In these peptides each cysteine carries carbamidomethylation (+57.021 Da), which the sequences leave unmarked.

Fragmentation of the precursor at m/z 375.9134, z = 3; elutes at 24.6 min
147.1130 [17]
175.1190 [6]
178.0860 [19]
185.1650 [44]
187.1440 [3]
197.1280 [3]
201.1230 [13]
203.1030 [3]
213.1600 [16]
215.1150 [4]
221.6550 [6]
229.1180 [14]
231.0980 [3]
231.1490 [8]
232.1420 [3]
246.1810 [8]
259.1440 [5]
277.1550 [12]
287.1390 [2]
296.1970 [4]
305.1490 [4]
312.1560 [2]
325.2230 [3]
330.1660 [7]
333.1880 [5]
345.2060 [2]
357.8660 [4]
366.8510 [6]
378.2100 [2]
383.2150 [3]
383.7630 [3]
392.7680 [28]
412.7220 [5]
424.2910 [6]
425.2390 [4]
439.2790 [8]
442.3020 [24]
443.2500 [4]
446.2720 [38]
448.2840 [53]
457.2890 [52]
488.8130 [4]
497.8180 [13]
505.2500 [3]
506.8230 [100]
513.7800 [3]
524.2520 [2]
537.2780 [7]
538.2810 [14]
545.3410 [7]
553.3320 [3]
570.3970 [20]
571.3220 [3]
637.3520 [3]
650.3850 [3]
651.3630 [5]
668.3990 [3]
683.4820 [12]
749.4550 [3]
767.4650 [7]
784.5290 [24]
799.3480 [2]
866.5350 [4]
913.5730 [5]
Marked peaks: 147.1130 [y1], 185.1650 [a2], 197.1280 [int(PV)], 201.1230 [int(VE-28)], 203.1030 [int(ET-28)], 213.1600 [b2], 221.6550 [y4^2+], 229.1180 [int(VE)], 231.0980 [int(ET)], 246.1810 [y2], 296.1970 [int(PVV)], 312.1560 [int(VET-18)], 325.2230 [int(KPV)], 330.1660 [int(VET)], 383.7630 [y7-18^2+], 392.7680 [y7^2+], 424.2910 [y4-18], 425.2390 [b4-18], 442.3020 [y4], 443.2500 [b4], 448.2840 [y8-18^2+], 457.2890 [y8^2+], 497.8180 [y9-18^2+], 506.8230 [y9^2+], 570.3970 [y5], 683.4820 [y6], 784.5290 [y7], 913.5730 [y8]
Best match: IVETIKPVVK
ID confidence: confident
Chemical formula: C53H96N12O14
Calculated monoisotopic mass: 1124.7169 Da
Share of listed intensity explained: 69%
Backbone bonds with an ion: 8 of 9
Source protein: Alveolin domain containing intermediate filament IMC3 (ALV3, A0A125YIN2)
Organism: Toxoplasma gondii
Precursor neutral mass: 1124.718 Da
Residues whose order the peaks leave open: P7-V8

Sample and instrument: The sample was obtained from Toxoplasma gondii ME49. Sample conditions: extract: streptavidin enrichment of biotinylated proteins, in-gel tryptic digest. Proteolysis: trypsin.